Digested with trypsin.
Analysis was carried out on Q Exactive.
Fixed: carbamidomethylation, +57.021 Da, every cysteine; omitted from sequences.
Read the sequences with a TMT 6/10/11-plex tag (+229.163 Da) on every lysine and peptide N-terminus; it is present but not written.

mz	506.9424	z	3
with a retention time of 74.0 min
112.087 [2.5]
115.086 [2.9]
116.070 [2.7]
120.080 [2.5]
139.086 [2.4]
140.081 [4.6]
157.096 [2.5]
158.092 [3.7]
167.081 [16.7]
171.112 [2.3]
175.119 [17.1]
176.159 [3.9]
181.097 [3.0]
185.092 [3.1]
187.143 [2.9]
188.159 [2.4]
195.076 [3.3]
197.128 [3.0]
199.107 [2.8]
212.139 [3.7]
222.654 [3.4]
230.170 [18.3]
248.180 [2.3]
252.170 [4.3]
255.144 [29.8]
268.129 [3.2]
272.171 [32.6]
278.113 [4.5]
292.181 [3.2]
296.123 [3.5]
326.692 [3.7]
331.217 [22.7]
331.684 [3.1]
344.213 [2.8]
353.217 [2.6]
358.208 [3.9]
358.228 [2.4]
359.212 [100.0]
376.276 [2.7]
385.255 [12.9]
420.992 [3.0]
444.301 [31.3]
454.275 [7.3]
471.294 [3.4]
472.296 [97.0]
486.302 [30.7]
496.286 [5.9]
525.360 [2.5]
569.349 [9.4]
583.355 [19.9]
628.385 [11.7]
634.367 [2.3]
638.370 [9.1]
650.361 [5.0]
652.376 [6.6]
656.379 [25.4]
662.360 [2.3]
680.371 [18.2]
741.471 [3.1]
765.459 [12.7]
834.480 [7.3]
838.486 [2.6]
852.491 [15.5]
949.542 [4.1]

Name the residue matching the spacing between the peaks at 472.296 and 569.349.
The two peaks differ by 97.053; this matches proline (P), residue mass 97.053.

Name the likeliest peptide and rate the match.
{"EIPSLS(+79.97)PTIPR": "secure, 99%"}

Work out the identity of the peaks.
[(112.087, "R-NH3 immonium"), (157.096, "int. PS-CO"), (158.092, "y1-NH3"), (167.081, "int. PS-H2O"), (171.112, "int. PT-CO"), (175.119, "y1"), (181.097, "int. PT-H2O"), (185.092, "int. PS"), (199.107, "int. PT"), (230.170, "cleaved tag"), (255.144, "y2-NH3"), (272.171, "y2"), (292.181, "y5(2+)"), (326.692, "y6-H3PO4(2+)"), (331.217, "a1"), (359.212, "b1"), (385.255, "y3"), (444.301, "a2"), (472.296, "b2"), (486.302, "y4"), (569.349, "b3"), (583.355, "y5"), (628.385, "a4"), (638.370, "b4-H2O"), (652.376, "y6-H3PO4"), (656.379, "b4"), (765.459, "y7-H3PO4"), (838.486, "b6-H3PO4"), (852.491, "y8-H3PO4"), (949.542, "y9-H3PO4")]

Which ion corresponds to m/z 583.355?
m/z 583.355 corresponds to y5, i.e. the last 5 residues (PTIPR), charge 1+.